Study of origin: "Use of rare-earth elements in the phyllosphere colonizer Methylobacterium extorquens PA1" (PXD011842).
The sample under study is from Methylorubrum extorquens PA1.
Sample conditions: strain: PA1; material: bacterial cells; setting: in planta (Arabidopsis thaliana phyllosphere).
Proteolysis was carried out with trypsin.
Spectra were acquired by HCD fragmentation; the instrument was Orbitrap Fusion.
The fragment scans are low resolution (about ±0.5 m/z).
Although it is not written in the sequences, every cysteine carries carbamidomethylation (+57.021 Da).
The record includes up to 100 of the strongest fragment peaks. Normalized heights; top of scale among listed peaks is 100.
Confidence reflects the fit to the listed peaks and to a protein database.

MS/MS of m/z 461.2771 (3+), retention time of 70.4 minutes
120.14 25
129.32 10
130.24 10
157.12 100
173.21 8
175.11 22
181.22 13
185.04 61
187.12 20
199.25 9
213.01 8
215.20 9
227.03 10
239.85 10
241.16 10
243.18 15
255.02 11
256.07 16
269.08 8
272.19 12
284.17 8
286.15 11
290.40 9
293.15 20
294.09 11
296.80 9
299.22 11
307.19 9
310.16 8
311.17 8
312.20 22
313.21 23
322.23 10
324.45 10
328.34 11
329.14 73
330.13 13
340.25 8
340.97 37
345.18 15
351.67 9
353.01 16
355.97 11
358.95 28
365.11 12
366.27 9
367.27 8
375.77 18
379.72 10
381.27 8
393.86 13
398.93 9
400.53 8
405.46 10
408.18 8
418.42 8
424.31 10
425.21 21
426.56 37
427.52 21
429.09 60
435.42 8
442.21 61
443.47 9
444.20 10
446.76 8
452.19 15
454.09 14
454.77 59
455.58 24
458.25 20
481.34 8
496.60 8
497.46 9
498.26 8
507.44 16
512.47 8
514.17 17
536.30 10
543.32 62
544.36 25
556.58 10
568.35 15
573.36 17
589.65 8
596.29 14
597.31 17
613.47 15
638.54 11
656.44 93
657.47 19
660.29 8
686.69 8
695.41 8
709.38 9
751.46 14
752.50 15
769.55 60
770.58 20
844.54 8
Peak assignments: a2+ or y1-H2O+ at 157.12 | y1+ at 175.11 | b2+ at 185.04 | b3+ at 256.07 | y2+ at 272.19 | b7++ at 307.19 | y3-H2O+ at 311.17 | y3-NH3+ at 312.20 | b4+ at 313.21 | y3+ at 329.14 | y4-H2O+ at 424.31 | y4-NH3+ at 425.21 | y4+ at 442.21 | b6+ at 514.17 | y5+ at 543.32 | y5+ M+1 at 544.36 | y6+ at 656.44 | y6+ M+1 at 657.47 | y7+ at 769.55 | y7+ M+1 at 770.58
Candidate: ALAGNSVLLTLGPR
ID confidence: high
Formula: C61H108N18O18; Theoretical neutral mass: 1380.8089 Da; Matched intensity: 40%; Neutral mass: 1380.809 Da; Stretches of unproven order: A1-L2, N5-S6